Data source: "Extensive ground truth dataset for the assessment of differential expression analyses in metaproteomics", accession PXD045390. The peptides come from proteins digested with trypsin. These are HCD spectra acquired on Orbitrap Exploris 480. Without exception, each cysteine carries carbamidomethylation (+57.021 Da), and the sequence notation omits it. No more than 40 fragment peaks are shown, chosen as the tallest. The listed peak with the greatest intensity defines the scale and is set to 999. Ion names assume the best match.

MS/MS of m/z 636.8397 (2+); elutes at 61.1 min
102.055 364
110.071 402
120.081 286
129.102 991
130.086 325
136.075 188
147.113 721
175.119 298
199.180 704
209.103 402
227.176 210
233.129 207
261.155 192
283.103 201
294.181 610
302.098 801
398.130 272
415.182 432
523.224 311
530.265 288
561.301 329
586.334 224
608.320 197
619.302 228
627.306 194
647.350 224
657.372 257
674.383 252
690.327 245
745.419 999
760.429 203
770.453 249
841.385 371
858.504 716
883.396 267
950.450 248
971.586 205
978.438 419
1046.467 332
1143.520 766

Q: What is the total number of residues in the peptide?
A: The peptide is 11 residues long.

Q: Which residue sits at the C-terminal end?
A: Lysine, symbol K.

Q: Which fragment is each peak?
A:
| m/z | ion |
|---|---|
| 102.055 | imm. E |
| 129.102 | y1-H2O |
| 130.086 | y1-NH3 |
| 147.113 | y1 |
| 302.098 | b3 |
| 415.182 | b4 |
| 561.301 | y4 |
| 674.383 | y5 |
| 745.419 | y6 |
| 858.504 | y7 |
| 971.586 | y8 |

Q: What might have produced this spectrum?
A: DGELIAIREEK
Confidence: 0.99

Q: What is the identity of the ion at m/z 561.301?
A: m/z 561.301 is due to y4, that is, the last 4 residues (REEK), charge 1+.

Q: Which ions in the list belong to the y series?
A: y1, y4, y5, y6, y7 and y8.

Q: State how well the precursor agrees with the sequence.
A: Taking 636.8433 as the calculated m/z, the error equals -5.7 ppm.

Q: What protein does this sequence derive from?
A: Bifunctional protein GlmU (glmU, Q1MGP8, Rhizobium johnstonii), residues 149 to 159; it is shared, with other genes numbering 1.